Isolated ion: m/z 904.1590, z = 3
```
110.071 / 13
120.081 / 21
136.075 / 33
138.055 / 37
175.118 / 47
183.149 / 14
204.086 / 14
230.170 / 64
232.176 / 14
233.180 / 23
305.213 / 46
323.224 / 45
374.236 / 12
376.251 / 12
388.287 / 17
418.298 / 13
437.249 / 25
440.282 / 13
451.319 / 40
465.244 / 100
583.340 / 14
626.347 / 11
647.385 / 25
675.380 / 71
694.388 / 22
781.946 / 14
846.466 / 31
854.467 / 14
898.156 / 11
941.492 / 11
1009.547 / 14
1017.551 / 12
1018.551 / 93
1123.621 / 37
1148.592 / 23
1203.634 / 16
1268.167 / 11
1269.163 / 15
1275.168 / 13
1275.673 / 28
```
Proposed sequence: (+304.21)-C(+57.02)PLPGTAK(+304.21)EEPVEALTFSR - 90%
Mods: a TMTpro tag on the N-terminus, carbamidomethylation on C1 and a TMTpro tag on K8
Elemental formula: C108[13C]14H198N26[15N]4O36S
Theoretical neutral mass: 2709.4657 Da
Error: -3.9 ppm
Intensity explained: 53%
Bond coverage: 6 of 18
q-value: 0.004
Protein: Isoform 3 of Latent-transforming growth factor beta-binding protein 1 (LTBP1, Q14766-3)
Protein's organism: Homo sapiens
Precursor neutral mass: 2709.455 Da
Order taken from the database: P2-L3, P4-E9, P11-E13, A14-S18
Ion assignments: immonium F at 120.081, y_1 at 175.118, intact tag at 305.213, a_1 at 437.249, b_1 at 465.244, a_3 at 647.385, b_3 at 675.380, y_6 at 694.388, b_9²⁺ at 781.946, b_10²⁺ at 846.466, precursor-H2O³⁺ at 898.156, y_16-H2O²⁺ at 1009.547, y_16²⁺ at 1018.551, y_18²⁺ at 1123.621, y_10 at 1148.592

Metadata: The sample originates from Homo sapiens. Enzyme used for proteolysis: trypsin. Acquisition: HCD on Orbitrap Exploris 480.